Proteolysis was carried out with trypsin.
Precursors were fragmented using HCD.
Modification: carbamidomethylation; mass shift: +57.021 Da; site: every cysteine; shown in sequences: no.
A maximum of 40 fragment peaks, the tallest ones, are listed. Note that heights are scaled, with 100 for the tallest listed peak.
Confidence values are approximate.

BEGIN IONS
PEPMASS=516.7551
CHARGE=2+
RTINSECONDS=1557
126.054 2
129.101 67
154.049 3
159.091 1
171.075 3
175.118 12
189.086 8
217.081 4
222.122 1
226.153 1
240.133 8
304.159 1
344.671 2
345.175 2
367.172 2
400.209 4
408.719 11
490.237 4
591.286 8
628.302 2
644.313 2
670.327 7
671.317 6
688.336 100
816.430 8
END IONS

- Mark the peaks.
  * 175.118 = y1
* 304.159 = y2
* 490.237 = y3
* 591.286 = y4
* 688.336 = y5
* 344.671 = y5^2+
* 816.430 = y6
* 408.719 = y6^2+
* 217.081 = b2
* 345.175 = b3
* 670.327 = y5-H2O
* 400.209 = y6-NH3^2+
* 189.086 = a2
* 226.153 = int. KP
* 159.091 = imm. W

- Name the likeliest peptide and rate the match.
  {"SEKPTWER": "99%"}

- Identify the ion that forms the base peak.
  For m/z 688.336, the assignment is y5: the last 5 residues (PTWER), charge 1+.

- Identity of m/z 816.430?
  m/z 816.430: y6, the last 6 residues (KPTWER), charge 1+.